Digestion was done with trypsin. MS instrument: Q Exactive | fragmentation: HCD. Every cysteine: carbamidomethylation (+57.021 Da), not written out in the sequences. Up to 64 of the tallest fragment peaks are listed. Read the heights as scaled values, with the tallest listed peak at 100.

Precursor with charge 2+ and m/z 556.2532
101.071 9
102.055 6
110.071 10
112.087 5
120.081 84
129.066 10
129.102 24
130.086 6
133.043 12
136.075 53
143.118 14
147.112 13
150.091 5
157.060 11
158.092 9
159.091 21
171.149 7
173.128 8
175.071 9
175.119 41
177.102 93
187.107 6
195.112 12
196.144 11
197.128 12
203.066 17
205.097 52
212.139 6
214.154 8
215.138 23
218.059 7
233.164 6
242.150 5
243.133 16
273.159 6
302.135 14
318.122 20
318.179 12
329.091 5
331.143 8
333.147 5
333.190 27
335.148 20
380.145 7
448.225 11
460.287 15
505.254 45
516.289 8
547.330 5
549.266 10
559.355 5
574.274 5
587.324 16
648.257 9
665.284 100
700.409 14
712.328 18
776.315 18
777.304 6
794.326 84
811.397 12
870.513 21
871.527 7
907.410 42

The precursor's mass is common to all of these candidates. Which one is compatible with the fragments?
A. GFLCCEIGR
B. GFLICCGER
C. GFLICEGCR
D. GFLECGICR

Chosen: D (GFLECGICR).

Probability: 99%
Fragment matches:
* 175.119 = y1 +R
* 335.148 = y2 +C
* 505.254 = y4 +GI
* 665.284 = y5 +C
* 333.147 = y5 2+
* 794.326 = y6 +E
* 907.410 = y7 +L
* 205.097 = b2 +GF
* 318.179 = b3 +L
* 158.092 = y1-NH3
* 318.122 = y2-NH3
* 648.257 = y5-NH3
* 776.315 = y6-H2O
* 777.304 = y6-NH3
* 177.102 = a2
* 215.138 = int. LE-CO
* 218.059 = int. CG
* 243.133 = int. LE
* 331.143 = int. CGI
* 102.055 = immonium E
* 112.087 = immonium R-NH3
* 120.081 = immonium F
* 133.043 = immonium C(cam)
Apparently also in the isolation window: SDVVYTDWK/2 at m/z 556.76, with y1 147.112, b2 203.066, b3 302.135, y2 333.190, y4 549.266, y5 712.328, y6 811.397